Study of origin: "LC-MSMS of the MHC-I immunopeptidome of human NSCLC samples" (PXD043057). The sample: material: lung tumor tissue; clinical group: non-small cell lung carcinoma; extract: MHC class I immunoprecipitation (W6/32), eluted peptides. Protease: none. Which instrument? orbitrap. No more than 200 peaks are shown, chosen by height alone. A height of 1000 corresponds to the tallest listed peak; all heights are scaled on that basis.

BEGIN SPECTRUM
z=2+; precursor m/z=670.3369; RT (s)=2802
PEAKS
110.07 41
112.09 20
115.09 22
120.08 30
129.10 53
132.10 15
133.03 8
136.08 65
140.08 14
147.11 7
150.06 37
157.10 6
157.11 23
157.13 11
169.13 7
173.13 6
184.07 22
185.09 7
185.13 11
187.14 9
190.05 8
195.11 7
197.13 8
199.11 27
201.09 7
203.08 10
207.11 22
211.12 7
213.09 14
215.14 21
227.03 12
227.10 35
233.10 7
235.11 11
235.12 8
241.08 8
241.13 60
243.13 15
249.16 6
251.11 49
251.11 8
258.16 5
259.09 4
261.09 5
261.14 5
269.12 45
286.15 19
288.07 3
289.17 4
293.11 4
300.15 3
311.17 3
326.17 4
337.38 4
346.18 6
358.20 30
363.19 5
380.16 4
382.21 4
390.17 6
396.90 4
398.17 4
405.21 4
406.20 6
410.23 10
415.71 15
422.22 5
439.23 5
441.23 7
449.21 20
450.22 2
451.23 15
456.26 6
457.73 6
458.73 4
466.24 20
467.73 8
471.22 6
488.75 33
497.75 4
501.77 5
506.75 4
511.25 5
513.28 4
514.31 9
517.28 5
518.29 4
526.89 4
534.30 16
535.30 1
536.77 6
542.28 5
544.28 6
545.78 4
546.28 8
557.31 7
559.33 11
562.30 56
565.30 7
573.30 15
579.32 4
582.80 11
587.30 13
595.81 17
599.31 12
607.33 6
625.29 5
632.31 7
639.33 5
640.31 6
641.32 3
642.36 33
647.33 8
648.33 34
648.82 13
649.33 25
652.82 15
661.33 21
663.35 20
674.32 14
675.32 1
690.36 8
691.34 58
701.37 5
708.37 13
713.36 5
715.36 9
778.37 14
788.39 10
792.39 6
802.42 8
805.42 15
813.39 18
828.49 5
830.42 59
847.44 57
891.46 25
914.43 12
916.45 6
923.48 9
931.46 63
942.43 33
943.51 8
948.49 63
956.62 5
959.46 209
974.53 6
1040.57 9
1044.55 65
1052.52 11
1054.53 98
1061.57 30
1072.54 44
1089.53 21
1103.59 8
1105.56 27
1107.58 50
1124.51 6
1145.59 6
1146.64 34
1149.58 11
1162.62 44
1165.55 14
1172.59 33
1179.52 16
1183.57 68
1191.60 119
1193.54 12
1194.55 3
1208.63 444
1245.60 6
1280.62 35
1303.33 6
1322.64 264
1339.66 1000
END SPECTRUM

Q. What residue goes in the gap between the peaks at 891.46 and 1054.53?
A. The gap amounts to 163.07; the matching residue is tyrosine (Y) at residue mass 163.06.

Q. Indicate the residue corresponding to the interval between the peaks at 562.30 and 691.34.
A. gap=129.04; residue=glutamate (E); residue mass=129.04

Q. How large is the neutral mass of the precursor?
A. 1338.659 Da, i.e. (m/z − 1.00728) × 2.

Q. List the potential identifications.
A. {"REYLERELTM": 0.99}

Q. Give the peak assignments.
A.
150.06 → y(1)
251.11 → y(2)
778.37 → y(6)
891.46 → y(7)
1054.53 → y(8)
1183.57 → y(9)
286.15 → b(2)
449.21 → b(3)
562.30 → b(4)
691.34 → b(5)
346.18 → b(5)^2
847.44 → b(6)
488.75 → b(7)^2
595.81 → b(9)^2
233.10 → y(2)-H2O
632.31 → y(5)-NH3
1165.55 → y(9)-H2O
269.12 → b(2)-NH3
544.28 → b(4)-H2O
674.32 → b(5)-NH3
830.42 → b(6)-NH3
415.71 → b(6)-NH3^2
959.46 → b(7)-NH3
1072.54 → b(8)-NH3
536.77 → b(8)-NH3^2
587.30 → b(9)-NH3^2
258.16 → a(2)
534.30 → a(4)
663.35 → a(5)
661.33 → parent-H2O^2
1339.66 → parent
406.20 → int EYL
112.09 → immonium R-NH3
136.08 → immonium Y
450.22 → b(3) M+1
535.30 → a(4) M+1
675.32 → b(5)-NH3 M+1

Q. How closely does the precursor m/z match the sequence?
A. We calculate m/z 670.3374, so the error is -0.7 ppm.

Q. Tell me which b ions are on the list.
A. b2, b3, b4, b5, b6, b7 and b9.

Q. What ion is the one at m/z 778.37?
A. The annotation at m/z 778.37 is y(6), which stands for the last 6 residues (ERELTM), charge 1+.